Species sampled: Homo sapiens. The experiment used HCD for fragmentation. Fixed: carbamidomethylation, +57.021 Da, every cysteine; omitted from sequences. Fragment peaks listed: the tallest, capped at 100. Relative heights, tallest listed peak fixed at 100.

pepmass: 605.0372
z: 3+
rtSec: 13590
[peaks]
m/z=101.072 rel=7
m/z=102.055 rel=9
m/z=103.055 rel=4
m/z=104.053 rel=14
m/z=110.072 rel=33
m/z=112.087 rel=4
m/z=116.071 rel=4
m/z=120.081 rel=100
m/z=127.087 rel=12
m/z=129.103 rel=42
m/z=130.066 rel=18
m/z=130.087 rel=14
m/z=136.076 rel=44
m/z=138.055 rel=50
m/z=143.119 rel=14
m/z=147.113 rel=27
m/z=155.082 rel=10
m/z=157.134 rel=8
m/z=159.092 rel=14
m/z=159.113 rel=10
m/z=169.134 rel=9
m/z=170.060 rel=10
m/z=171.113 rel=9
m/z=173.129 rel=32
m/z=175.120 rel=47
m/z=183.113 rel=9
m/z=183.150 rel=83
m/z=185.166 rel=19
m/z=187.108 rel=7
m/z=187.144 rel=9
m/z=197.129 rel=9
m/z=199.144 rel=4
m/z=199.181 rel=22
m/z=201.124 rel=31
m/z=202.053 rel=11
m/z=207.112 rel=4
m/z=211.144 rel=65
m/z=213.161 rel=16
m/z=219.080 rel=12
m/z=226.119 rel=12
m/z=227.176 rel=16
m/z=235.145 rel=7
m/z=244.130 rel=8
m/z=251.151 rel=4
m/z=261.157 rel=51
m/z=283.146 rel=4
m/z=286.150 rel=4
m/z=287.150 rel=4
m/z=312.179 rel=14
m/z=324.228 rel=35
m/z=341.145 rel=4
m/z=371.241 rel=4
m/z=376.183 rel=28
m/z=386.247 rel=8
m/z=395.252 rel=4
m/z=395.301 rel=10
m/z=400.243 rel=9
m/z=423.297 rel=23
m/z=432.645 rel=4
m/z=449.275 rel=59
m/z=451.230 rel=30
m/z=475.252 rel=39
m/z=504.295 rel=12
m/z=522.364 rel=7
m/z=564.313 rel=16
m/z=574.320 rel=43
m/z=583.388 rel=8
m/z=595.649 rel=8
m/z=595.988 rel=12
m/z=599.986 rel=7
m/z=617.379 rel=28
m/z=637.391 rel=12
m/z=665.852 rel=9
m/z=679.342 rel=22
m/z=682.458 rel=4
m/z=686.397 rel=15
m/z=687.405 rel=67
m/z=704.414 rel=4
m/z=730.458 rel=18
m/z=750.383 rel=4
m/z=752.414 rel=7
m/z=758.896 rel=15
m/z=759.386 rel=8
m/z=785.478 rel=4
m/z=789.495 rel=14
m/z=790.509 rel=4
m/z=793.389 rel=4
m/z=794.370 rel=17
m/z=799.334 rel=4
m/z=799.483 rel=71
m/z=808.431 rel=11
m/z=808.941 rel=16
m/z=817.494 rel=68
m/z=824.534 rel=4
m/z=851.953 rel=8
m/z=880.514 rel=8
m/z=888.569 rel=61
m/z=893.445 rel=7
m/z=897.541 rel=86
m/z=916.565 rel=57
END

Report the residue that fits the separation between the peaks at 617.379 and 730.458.
Between the peaks lies a gap of 113.079, matching leucine or isoleucine (L/I), for which the residue mass is 113.084.

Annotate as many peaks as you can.
immonium R-NH3 at 112.087, immonium F at 120.081, y1-H2O at 129.103, y1-NH3 at 130.087, y1 at 147.113, y2-NH3 at 244.130, y2 at 261.157, b2-NH3 at 287.150, internal PLL at 324.228, y3 at 376.183, b7-H2O^2 at 400.243, internal VPLL at 423.297, y8^2 at 449.275, y4 at 475.252, b4 at 504.295, internal PLLVV at 522.364, y5 at 574.320, b5 at 617.379, internal PLLVVD at 637.391, y6 at 687.405, b6 at 730.458, a7 at 789.495, b7-H2O at 799.483, b7 at 817.494, y8-NH3 at 880.514, a8 at 888.569, y8 at 897.541, b8 at 916.565

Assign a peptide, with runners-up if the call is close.
1. FRSILLSVPLLVVDNK [high, 99%]